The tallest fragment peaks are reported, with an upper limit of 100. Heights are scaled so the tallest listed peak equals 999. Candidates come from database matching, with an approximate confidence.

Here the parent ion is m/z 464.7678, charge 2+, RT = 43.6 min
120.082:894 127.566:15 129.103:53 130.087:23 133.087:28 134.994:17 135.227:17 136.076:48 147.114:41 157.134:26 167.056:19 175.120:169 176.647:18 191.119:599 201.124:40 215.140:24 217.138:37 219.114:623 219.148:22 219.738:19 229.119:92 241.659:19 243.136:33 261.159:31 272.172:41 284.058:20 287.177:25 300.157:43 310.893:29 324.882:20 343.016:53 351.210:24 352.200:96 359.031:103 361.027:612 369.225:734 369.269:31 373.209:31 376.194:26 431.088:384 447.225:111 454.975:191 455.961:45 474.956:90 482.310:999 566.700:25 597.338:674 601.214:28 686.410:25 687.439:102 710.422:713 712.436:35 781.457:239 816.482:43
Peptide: FALDLPPR
P(correct): 99%
Modifications: none; Elemental formula: C44H69N11O11; Intensity explained: 72%; Protein's organism: Homo sapiens; Observed mass: 927.521 Da; Order not shown by the fragments: none
Ions assigned:
y1 175.120
y2 272.172
y3 369.225
y4 482.310
y4^2 241.659
y5 597.338
y6 710.422
y7 781.457
b2 219.114
b4 447.225
y3-NH3 352.200
a2 191.119
internal-LD-CO 201.124
internal-LD 229.119
internal-ALD 300.157
immonium F 120.082

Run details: The specimen is from Homo sapiens. Which fragmentation method? HCD.